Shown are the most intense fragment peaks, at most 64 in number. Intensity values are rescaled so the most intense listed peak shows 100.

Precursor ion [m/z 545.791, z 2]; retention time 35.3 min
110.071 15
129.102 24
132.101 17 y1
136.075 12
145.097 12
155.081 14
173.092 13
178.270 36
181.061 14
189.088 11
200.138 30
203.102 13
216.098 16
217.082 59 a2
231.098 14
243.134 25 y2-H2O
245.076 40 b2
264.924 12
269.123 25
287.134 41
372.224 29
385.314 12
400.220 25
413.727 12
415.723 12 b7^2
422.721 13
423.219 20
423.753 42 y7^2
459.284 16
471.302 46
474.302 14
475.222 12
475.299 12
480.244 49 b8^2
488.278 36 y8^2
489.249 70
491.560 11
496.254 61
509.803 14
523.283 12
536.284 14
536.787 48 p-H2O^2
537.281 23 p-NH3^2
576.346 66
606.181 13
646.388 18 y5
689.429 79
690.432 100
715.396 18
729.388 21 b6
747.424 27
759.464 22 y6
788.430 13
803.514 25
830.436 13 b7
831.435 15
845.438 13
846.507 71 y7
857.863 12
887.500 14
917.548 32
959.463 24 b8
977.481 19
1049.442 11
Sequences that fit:
* DESIRKTEI - 99%
Explained intensity: 31%
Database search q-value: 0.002
Order taken from the database: R5-K6

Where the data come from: Biological source: Homo sapiens. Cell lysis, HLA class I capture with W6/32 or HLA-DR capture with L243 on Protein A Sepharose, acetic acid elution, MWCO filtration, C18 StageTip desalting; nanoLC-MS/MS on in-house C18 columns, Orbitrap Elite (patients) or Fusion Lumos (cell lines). Sample conditions: clinical group: acute myeloid leukemia; extract: HLA-bound peptides (immunoprecipitation). These peptides were analyzed without prior protease digestion. The technique used to fragment the peptides was HCD.